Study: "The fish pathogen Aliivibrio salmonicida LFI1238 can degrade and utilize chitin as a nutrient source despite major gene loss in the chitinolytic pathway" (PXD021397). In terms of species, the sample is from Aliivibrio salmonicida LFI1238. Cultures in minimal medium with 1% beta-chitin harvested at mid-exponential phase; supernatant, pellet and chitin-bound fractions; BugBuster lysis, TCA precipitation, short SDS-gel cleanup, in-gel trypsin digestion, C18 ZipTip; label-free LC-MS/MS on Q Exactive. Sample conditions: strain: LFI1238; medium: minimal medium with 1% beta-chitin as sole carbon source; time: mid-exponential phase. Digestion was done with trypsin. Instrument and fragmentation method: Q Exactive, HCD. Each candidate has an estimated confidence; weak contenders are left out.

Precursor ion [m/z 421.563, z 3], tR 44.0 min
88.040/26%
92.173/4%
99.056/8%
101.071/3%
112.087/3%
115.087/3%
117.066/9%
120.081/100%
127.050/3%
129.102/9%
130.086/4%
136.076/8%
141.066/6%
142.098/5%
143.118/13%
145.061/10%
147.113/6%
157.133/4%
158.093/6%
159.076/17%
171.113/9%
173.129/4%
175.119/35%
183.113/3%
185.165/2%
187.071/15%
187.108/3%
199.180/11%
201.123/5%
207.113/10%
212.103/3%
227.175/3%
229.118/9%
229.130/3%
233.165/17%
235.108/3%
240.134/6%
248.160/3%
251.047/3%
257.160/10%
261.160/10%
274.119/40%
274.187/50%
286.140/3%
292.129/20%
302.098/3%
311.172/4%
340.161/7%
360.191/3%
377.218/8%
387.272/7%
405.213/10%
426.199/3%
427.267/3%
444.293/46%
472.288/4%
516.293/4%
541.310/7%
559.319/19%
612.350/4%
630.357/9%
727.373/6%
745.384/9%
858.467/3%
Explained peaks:
175.119  y1+
274.187  y2+
387.272  y3+
444.293  y4+
559.319  y5+
630.357  y6+
745.384  y7+
858.467  y8+
145.061  b2+
292.129  b3+
405.213  b4+
158.093  y1-NH3+
257.160  y2-NH3+
427.267  y4-NH3+
541.310  y5-H2O+
612.350  y6-H2O+
727.373  y7-H2O+
127.050  b2-H2O+
274.119  b3-H2O+
117.066  a2+
377.218  a4+
143.118  internal GL-CO
159.076  internal DA-CO
171.113  internal GL
187.071  internal DA
199.180  internal LI-CO
201.123  internal ID-CO
207.113  internal SF-CO
227.175  internal LI
229.118  internal ID
233.165  internal FL-CO
235.108  internal SF
261.160  internal FL
286.140  internal DGL
302.098  internal DAD
88.040  imm. D
112.087  imm. R-NH3
120.081  imm. F
Match: GSFLIDADGLVR, very strong
PTMs: none
Matched intensity: 83%
Backbone bonds with an ion: 10 of 11
Species: Aliivibrio salmonicida
Neutral mass: 1261.667 Da